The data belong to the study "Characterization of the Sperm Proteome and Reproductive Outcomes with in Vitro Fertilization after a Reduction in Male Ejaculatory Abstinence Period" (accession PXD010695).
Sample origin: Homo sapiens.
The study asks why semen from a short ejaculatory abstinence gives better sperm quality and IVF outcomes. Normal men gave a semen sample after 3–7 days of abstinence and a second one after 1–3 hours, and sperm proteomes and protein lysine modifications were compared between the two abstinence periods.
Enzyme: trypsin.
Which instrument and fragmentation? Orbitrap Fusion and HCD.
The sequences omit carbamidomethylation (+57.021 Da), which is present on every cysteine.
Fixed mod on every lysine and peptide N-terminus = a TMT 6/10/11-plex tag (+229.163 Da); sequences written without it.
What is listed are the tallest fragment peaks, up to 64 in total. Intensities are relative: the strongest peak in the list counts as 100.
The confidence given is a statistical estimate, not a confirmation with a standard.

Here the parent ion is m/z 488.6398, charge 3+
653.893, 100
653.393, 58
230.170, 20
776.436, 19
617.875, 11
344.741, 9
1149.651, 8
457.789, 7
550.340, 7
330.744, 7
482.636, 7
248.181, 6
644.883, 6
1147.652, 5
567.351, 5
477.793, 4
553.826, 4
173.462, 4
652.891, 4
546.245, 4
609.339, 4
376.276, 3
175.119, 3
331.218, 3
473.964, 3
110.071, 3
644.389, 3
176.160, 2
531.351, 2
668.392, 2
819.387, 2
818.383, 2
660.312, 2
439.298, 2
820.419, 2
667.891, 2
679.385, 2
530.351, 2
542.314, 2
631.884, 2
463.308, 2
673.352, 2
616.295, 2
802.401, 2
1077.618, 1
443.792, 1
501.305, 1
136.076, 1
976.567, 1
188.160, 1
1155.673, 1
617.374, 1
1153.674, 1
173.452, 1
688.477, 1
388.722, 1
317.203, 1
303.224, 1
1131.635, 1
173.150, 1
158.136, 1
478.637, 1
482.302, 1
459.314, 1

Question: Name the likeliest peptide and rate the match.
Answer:
1. TKPESSK [99%]

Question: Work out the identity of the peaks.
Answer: intact tag (230.170) | y5 (776.436) | b2^2 (344.741) | b4^2 (457.789) | y3 (550.340) | precursor-18^3 (482.636) | y6^2 (567.351) | y1 (376.276) | b1 (331.218) | y4 (679.385) | y2 (463.308) | b5^2 (501.305) | b2 (688.477) | y5^2 (388.722) | a1 (303.224)